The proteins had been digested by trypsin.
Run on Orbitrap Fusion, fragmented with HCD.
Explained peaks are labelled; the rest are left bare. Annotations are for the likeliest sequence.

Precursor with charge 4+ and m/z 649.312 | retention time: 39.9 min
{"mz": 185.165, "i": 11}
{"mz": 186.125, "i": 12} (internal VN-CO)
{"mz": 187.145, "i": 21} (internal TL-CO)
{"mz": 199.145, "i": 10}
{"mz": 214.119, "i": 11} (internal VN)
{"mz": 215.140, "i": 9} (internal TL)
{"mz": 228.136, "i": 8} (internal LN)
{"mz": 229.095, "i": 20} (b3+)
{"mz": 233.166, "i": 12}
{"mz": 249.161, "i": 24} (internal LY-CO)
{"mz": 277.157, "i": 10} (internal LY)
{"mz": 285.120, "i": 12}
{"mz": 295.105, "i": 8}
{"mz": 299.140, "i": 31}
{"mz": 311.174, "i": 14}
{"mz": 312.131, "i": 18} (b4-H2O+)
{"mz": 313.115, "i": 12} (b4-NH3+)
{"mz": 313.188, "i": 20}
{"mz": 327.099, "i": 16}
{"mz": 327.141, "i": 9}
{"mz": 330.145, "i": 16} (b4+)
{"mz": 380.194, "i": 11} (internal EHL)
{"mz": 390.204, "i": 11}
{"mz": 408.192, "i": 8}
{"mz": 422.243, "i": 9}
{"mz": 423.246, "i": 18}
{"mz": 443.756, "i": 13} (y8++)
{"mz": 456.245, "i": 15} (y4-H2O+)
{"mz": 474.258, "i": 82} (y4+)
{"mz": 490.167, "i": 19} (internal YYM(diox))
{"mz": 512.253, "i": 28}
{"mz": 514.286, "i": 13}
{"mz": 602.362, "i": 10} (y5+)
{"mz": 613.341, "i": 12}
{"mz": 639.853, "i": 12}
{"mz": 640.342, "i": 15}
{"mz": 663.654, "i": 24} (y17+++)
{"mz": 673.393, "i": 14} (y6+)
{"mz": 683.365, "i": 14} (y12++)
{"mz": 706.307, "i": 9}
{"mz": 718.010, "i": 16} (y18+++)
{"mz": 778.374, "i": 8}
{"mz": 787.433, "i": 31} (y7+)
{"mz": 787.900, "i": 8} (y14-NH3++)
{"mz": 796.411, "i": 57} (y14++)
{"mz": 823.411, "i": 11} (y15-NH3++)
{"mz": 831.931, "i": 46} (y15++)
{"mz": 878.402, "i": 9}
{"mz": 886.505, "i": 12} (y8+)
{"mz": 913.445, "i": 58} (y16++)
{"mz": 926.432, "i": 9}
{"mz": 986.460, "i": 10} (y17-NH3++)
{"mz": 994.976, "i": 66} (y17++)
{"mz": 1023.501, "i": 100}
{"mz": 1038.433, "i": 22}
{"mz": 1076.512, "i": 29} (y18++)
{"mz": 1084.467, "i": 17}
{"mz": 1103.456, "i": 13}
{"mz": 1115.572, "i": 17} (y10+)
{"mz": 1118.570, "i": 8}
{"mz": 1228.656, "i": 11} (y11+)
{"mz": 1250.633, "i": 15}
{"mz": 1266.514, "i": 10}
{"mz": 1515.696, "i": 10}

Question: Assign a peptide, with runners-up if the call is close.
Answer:
  NGGTLYYM(diox)APEHLNDVNAKPTEK (prob. 0.90)